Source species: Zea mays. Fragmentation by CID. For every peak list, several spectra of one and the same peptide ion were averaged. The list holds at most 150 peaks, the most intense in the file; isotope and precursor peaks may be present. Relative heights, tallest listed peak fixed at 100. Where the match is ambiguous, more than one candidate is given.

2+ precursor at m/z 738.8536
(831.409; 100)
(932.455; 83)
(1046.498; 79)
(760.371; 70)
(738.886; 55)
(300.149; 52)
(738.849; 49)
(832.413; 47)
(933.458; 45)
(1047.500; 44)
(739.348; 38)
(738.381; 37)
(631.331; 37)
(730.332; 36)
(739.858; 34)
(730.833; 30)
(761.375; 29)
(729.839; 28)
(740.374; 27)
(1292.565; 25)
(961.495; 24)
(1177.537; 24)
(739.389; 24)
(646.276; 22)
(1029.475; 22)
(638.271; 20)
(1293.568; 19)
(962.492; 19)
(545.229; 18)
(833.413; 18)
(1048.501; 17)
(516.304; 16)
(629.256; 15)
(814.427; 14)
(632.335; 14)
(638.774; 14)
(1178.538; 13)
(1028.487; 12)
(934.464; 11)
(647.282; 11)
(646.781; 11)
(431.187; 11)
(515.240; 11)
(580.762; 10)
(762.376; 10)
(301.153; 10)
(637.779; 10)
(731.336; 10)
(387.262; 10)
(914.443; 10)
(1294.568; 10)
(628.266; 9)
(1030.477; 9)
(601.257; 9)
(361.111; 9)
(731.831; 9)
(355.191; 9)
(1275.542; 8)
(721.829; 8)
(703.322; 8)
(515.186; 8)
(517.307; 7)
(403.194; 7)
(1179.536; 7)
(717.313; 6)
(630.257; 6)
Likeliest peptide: ALDMNTAEDEIVR - very high
Monoisotopic mass: 1475.6926 Da
Source protein: Thiamine thiazole synthase 1, chloroplastic (THI1-1, Q41738)
Location: 265-277
Annotation: y3 = 387.262, y4 = 516.304, y5 = 631.331, y6 = 760.371, y7 = 831.409, y8 = 932.455, y9 = 1046.498, y10 = 1177.537, y11 = 1292.565, y12^2 = 703.322, b3 = 300.149, b4 = 431.187, b5 = 545.229, b6 = 646.276, b7 = 717.313, y8-H2O = 914.443, y9-H2O = 1028.487, y9-NH3 = 1029.475, y9-NH3^2 = 515.240, y10-NH3^2 = 580.762, y11-NH3 = 1275.542, y11-H2O^2 = 637.779, y11-NH3^2 = 638.271, b6-H2O = 628.266, b6-NH3 = 629.256, a4 = 403.194, p-H2O^2 = 729.839, p-NH3^2 = 730.332, p^2 = 738.849, DMN internal = 361.111, b3 iso1 = 301.153, y4 iso1 = 517.307, b6-NH3 iso1 = 630.257, y5 iso1 = 632.335, y11-NH3^2 iso1 = 638.774, b6 iso1 = 647.282, p-NH3^2 iso1 = 730.833, p-NH3^2 iso2 = 731.336, p-NH3^2 iso3 = 731.831, p^2 iso1 = 739.348, p^2 iso2 = 739.858, y6 iso1 = 761.375, y6 iso2 = 762.376, y7 iso1 = 832.413, y7 iso2 = 833.413, y8 iso1 = 933.458, y8 iso2 = 934.464, y9-NH3 iso1 = 1030.477, y9 iso1 = 1047.500, y9 iso2 = 1048.501, y10 iso1 = 1178.538, y10 iso2 = 1179.536, y11 iso1 = 1293.568, y11 iso2 = 1294.568